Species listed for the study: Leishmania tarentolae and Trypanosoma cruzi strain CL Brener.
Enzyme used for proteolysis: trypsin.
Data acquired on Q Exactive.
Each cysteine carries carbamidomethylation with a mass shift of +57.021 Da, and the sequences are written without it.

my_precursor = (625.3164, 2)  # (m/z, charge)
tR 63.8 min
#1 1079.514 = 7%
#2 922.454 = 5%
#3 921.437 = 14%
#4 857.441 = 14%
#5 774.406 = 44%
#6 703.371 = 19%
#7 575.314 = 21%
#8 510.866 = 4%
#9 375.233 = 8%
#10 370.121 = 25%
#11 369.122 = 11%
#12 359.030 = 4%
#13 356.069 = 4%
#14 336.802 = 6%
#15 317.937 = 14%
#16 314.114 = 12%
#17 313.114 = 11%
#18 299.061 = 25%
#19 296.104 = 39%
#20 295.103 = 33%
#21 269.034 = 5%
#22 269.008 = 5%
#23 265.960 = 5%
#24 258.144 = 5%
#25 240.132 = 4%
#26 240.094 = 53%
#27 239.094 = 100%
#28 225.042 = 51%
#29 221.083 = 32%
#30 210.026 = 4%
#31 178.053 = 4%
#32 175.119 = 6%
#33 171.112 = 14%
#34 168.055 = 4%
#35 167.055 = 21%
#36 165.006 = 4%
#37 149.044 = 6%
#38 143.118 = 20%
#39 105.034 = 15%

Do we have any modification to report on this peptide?
Yes, it bears oxidation on M5.

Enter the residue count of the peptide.
Residue count: 12.

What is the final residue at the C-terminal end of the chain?
That is arginine (R).

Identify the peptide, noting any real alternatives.
GLSAM[+15.9949]AQAESLR, 0.99

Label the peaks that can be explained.
143.118 (a2); 171.112 (b2); 175.119 (y1); 240.132 (b3-H2O); 258.144 (b3); 375.233 (y3); 575.314 (y5); 703.371 (y6); 774.406 (y7); 857.441 (y8-CH4SO); 921.437 (y8); 1079.514 (y10)

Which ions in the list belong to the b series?
b2 and b3.

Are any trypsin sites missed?
Zero missed sites.

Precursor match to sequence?
Expected m/z 625.3139; deviation +4.0 ppm.

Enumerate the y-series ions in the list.
y1, y3, y5, y6, y7, y8 and y10.